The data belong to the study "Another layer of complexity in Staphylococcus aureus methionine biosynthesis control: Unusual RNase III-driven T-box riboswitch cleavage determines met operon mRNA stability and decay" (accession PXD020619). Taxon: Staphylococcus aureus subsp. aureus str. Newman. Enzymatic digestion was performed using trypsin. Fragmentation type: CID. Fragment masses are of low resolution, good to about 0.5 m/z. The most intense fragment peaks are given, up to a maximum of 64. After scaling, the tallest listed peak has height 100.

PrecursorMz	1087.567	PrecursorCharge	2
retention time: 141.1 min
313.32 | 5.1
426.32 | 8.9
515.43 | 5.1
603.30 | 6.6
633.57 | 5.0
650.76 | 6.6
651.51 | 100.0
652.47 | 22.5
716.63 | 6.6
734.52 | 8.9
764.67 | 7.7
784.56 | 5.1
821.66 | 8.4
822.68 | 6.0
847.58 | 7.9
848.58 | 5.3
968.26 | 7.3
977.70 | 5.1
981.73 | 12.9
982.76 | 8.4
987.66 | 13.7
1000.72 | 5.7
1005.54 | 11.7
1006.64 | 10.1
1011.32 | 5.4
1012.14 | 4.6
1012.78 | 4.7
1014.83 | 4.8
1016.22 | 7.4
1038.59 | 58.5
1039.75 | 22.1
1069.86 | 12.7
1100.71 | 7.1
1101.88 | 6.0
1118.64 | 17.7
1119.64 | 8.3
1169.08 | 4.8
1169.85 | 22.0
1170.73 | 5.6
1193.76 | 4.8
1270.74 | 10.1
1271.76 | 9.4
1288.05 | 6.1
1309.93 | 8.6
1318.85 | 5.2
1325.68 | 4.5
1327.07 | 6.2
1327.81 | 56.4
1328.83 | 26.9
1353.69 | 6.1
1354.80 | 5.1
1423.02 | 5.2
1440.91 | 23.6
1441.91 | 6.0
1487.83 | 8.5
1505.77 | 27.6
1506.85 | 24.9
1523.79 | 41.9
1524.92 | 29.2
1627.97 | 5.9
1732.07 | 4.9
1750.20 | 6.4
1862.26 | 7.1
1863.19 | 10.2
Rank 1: FIISSWLGTMGC[Carbamidomethyl]GLPGAIASK[Label:13C(6)15N(2)] (99%)
Mods: carbamidomethylation on C12 and a heavy SILAC label on K21
Calculated monoisotopic mass: 2173.1155 Da
Protein match: Pyruvate oxidase (poxB, A0A0H3KIX5)
Organism: Staphylococcus aureus
Annotated peaks: 313.32: y3, 426.32: y4, 651.51: y7, 764.67: y8, 821.66: y9, 981.73: y10, 1038.59: y11, 1169.85: y12, 1270.74: y13, 1327.81: y14, 1440.91: y15, 734.52: b6, 847.58: b7, 1005.54: b9, 1193.76: b11, 1353.69: b12, 1523.79: b14, 1862.26: b18, 633.57: y7-H2O, 1423.02: y15-H2O, 716.63: b6-H2O, 987.66: b9-H2O, 1118.64: b10-H2O, 1505.77: b14-H2O, 977.70: a9, 1325.68: a12, 652.47: y7 13C, 848.58: b7 13C, 982.76: y10 13C, 1039.75: y11 13C, 1119.64: b10-H2O 13C, 1170.73: y12 13C, 1271.76: y13 13C, 1328.83: y14 13C, 1354.80: b12 13C, 1441.91: y15 13C, 1506.85: b14-H2O 13C, 1524.92: b14 13C